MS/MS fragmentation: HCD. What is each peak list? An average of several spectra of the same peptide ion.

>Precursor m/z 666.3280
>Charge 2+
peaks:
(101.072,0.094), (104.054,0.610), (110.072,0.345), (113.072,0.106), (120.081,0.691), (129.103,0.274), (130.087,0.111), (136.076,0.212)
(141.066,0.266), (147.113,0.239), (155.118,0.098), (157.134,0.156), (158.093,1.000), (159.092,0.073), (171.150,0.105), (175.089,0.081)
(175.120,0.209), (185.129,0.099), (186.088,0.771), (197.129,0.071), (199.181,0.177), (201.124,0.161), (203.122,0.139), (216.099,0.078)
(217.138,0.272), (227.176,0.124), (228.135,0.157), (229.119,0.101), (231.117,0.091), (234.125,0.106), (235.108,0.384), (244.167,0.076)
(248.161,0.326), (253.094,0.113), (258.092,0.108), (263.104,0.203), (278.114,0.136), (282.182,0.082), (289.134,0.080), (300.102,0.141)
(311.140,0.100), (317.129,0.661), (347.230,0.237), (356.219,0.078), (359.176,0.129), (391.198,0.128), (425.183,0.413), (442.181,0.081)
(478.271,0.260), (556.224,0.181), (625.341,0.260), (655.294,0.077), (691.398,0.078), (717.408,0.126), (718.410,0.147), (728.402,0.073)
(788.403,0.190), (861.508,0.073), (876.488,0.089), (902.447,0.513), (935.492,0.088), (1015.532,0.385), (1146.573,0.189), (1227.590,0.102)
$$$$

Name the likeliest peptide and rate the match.
NAMINYFMVTK [99%]

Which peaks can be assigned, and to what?
104.054 = Imm-M, 120.081 = Imm-F, 129.103 = y1-H2O, 130.087 = y1-NH3, 136.076 = Imm-Y, 147.113 = y1, 158.093 = a2, 186.088 = b2, 201.124 = VT internal, 203.122 = MV-CO internal, 228.135 = IN internal, 231.117 = MV internal, 248.161 = y2, 278.114 = NY internal, 289.134 = a3, 300.102 = b3-NH3, 311.140 = YF internal, 317.129 = b3, 347.230 = y3, 359.176 = MIN internal, 391.198 = INY internal, 425.183 = NYF internal, 442.181 = YFM internal, 478.271 = y4, 556.224 = NYFM internal, 625.341 = y5, 788.403 = y6, 902.447 = y7, 1015.532 = y8, 1146.573 = y9